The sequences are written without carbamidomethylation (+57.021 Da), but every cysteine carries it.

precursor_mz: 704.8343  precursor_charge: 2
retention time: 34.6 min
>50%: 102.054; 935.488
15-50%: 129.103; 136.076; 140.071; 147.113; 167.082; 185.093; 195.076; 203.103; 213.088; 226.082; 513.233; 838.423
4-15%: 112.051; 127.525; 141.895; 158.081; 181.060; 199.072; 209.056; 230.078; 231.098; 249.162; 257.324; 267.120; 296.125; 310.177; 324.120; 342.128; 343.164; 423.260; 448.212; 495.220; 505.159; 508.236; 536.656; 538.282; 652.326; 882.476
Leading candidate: ETENPSVNDLYK (confidence 0.99)
Elemental formula: C60H93N15O24 | Theoretical neutral mass: 1407.6518 Da | Bond coverage: 8 of 11 | Precursor neutral mass: 1407.654 Da | Order taken from the database: E1-T2, E3-N4, S6-V7
Assignments: 147.113 [y1]; 310.177 [y2]; 423.260 [y3]; 538.282 [y4]; 652.326 [y5]; 838.423 [y7]; 935.488 [y8]; 231.098 [b2]; 129.103 [y1-18]; 213.088 [b2-18]; 342.128 [b3-18]; 102.054 [a1]; 203.103 [a2]; 167.082 [int. PS-18]; 185.093 [int. PS]; 230.078 [int. ND]; 343.164 [int. NDL]; 513.233 [int. PSVND]; 136.076 [Imm-Y]

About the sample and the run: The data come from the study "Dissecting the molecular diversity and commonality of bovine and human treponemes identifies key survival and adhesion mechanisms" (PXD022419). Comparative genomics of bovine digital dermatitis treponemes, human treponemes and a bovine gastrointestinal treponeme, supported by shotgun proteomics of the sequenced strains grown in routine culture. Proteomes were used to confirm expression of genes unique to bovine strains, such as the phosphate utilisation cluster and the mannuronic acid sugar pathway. The sample: organism: Treponema pedis; material: cell pellet. The digestion used trypsin. The instrument used was Q Exactive.